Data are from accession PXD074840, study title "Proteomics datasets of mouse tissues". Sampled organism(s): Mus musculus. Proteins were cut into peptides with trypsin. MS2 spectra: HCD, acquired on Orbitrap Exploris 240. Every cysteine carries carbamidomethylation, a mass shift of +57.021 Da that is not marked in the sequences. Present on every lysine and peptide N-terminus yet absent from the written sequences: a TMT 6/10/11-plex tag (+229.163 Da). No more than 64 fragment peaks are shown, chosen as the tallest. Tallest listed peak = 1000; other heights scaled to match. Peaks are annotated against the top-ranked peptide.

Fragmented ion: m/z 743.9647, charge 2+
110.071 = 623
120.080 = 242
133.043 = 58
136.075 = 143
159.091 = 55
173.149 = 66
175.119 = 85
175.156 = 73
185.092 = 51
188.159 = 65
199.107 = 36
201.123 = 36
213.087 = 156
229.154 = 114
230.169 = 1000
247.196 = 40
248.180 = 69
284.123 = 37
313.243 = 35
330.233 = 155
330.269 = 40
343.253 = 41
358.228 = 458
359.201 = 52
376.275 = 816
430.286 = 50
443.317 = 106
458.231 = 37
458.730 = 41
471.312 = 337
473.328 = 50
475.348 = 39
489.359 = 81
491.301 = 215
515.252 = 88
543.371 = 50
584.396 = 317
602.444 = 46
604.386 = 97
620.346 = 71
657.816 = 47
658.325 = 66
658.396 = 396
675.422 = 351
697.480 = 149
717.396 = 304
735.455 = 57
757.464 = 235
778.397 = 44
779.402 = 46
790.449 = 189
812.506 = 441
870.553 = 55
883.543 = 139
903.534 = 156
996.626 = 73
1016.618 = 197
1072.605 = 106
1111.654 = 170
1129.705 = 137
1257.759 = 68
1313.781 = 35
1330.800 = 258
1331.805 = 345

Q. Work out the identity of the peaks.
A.
376.275	y(1) +K
491.301	y(2) +D
604.386	y(3) +I
903.534	y(6) +ADL
1016.618	y(7) +L
1129.705	y(8) +L
358.228	b(1) +Q
471.312	b(2) +L
584.396	b(3) +L
883.543	b(6) +ADL
996.626	b(7) +I
1111.654	b(8) +D
330.233	a(1)
443.317	a(2)
735.455	p-NH3²⁺
230.169	tag ion

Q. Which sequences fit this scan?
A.
#1 QLLADLIDK: confident, 99%

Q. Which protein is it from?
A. Plexin-A4 (Plxna4, Q80UG2), residues 1406 to 1414.

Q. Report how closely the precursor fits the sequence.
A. The m/z calculates to 743.9659, so the error is -1.6 ppm.

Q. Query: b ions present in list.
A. b1, b2, b3, b6, b7 and b8.